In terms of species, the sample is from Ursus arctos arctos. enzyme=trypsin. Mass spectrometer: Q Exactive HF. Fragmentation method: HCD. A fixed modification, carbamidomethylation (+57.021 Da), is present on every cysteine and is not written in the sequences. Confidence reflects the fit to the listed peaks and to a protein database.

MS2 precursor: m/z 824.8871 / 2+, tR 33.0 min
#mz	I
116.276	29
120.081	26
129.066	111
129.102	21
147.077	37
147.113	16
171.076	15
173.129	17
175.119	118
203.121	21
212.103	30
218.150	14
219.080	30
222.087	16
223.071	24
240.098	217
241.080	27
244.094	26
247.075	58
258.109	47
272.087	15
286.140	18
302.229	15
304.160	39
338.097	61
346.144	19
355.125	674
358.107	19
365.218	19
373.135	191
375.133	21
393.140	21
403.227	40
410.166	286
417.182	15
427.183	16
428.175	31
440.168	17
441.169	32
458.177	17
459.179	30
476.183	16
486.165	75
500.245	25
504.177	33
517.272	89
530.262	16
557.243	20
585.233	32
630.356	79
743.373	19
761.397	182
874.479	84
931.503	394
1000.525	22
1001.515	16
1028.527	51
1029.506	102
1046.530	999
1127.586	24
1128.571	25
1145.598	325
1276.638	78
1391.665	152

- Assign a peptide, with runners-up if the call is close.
  EQDMVN(deam)GIMLNVER [confident]

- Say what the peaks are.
  175.119 y1
304.160 y2
403.227 y3
517.272 y4
630.356 y5
761.397 y6
874.479 y7
931.503 y8
1046.530 y9
1145.598 y10
1276.638 y11
1391.665 y12
258.109 b2
373.135 b3
504.177 b4
500.245 y4-17
1028.527 y9-18
1029.506 y9-17
1127.586 y10-18
1128.571 y10-17
240.098 b2-18
241.080 b2-17
355.125 b3-18
486.165 b4-18
585.233 b5-18
476.183 a4
219.080 internal DM-28
244.094 internal QD
247.075 internal DM
286.140 internal N(deam)GI
346.144 internal DMV
375.133 internal QDM
417.182 internal N(deam)GIM

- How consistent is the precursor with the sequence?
  Taking 824.8871 as the calculated m/z, the error equals 0.0 ppm.

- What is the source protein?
  Apolipoprotein B (APOB, A0A452SJS0, Ursus americanus), residues 735 to 748 (shared; other genes: 1).

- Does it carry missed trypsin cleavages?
  Zero.

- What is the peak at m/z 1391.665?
  Peak at m/z 1391.665, assigned y12: the last 12 residues (DMVNGIMLNVER), charge 1+.